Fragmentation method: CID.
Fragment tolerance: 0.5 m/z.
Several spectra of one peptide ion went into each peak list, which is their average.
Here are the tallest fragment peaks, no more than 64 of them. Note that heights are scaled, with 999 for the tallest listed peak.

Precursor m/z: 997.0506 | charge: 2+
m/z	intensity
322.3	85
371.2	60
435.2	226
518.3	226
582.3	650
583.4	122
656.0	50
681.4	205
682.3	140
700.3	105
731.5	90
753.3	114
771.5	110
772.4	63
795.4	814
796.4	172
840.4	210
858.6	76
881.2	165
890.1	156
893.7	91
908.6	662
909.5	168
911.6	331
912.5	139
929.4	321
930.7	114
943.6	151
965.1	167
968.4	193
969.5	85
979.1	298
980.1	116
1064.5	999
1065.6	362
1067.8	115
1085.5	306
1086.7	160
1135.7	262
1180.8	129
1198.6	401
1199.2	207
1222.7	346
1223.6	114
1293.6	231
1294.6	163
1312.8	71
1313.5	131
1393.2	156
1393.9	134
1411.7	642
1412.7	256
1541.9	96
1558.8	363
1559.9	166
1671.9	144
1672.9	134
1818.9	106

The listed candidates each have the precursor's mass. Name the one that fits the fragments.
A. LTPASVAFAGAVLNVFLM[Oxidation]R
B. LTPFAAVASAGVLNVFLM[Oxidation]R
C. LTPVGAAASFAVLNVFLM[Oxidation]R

The answer is LTPFAAVASAGVLNVFLM[Oxidation]R, option B. Matches (b and y ions) = 16 for A, 23 for B and 14 for C.

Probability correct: 99%
What each peak is:
* 1064.5 = y9
* 795.4 = y6
* 908.6 = y7
* 582.3 = y4
* 1411.7 = b15
* 1198.6 = b13
* 1558.8 = b16
* 1065.6 = y9 isotope
* 1222.7 = y11
* 929.4 = b10
* 1085.5 = b12
* 1135.7 = y10
* 1412.7 = b15 isotope
* 1293.6 = y12
* 435.2 = y3
* 840.4 = b9-H2O
* 681.4 = y5
* 968.4 = b11-H2O
* 796.4 = y6 isotope
* 909.5 = y7 isotope
* 1559.9 = b16 isotope
* 1294.6 = y12 isotope
* 1086.7 = b12 isotope
* 890.1 = y17++
* 1671.9 = b17
* 1672.9 = b17 isotope
* 583.4 = y4 isotope
* 753.3 = b8-H2O
* 1223.6 = y11 isotope
* 771.5 = b8
* 1818.9 = b18
* 700.3 = b7
* 969.5 = b11-H2O isotope
* 322.3 = y2
* 858.6 = b9
* 1312.8 = b14
* 772.4 = b8 isotope